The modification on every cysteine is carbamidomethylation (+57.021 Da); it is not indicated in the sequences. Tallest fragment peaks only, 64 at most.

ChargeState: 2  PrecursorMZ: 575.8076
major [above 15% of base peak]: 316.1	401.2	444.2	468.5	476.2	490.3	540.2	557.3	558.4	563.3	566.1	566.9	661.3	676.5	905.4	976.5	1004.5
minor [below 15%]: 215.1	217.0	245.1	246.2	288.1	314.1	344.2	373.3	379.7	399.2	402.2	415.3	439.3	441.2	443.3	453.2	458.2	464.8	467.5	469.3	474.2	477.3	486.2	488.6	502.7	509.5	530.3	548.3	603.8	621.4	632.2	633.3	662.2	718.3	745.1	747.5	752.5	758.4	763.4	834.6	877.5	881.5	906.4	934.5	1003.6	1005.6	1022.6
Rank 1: LREMMPFVK
Match confidence: 0.99
Also possible: none
Mods: none; Calculated mass: 1149.6039 Da; Precursor error: -2.8 ppm; Backbone bonds with an ion: 7 of 8; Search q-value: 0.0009; Measured neutral mass: 1149.601 Da; Order not shown by the fragments: L1-R2
Fragment ions:
  246.2 y2
  379.7 b6^2+
  399.2 b3
  441.2 y7^2+
  453.2 b7^2+
  490.3 y4
  530.3 b4
  621.4 y5
  661.3 b5
  662.2 b5 isotope
  752.5 y6
  758.4 b6
  881.5 y7
  905.4 b7
  906.4 b7 isotope
  976.5 a8
  1004.5 b8
  1005.6 b8 isotope

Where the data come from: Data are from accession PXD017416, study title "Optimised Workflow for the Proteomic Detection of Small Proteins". The sample comes from Bacillus subtilis subsp. subtilis str. 168. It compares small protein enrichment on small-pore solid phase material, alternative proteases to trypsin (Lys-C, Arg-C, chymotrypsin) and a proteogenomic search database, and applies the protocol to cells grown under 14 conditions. Conditions of this sample: strain: 168 trp+; material: cells (intracellular proteins); extract: Lys-C digest; method: LTQ Orbitrap Elite, CID. The protease used was trypsin. Fragmentation method: CID. Low-resolution MS/MS; allow 0.5 m/z on fragment masses.